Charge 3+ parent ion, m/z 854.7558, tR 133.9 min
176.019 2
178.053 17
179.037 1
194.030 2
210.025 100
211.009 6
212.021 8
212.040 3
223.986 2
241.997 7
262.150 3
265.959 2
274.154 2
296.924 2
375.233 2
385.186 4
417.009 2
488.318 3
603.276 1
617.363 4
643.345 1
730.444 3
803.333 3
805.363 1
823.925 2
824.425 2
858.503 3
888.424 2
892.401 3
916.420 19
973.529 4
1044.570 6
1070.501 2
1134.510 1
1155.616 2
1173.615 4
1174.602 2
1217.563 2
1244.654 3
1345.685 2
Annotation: {"y2": 262.150, "y3": 375.233, "y4": 488.318, "y5": 617.363, "y6": 730.444, "y7": 858.503, "y8": 973.529, "y9": 1044.570, "y10": 1173.615, "y11": 1244.654, "y12": 1345.685, "y15^2": 823.925, "b6": 803.333, "b7": 916.420, "b9": 1070.501, "b10": 1217.563, "y10-18": 1155.616, "a7": 888.424, "internal-PGFTAE": 603.276, "y15^2 M+1": 824.425}
Interpretation: C[+57.0215]DERELLPGFTAEADQLELLSR
Reliability: 0.99
PTMs: carbamidomethylation on C1 | Molecular formula: C109H176N30O39S | Precursor mass error: +0.9 ppm | Share of listed intensity explained: 30% | Source protein: Probable ketoamine kinase YniA (yniA, P58065) | Protein positions: 46-67 | Neutral mass: 2561.246 Da | Order taken from the database: C1-L6, P8-G9, S21-R22

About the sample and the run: Source species: Escherichia coli. The peptides result from digestion with trypsin. Mass spectrometer used: Q Exactive.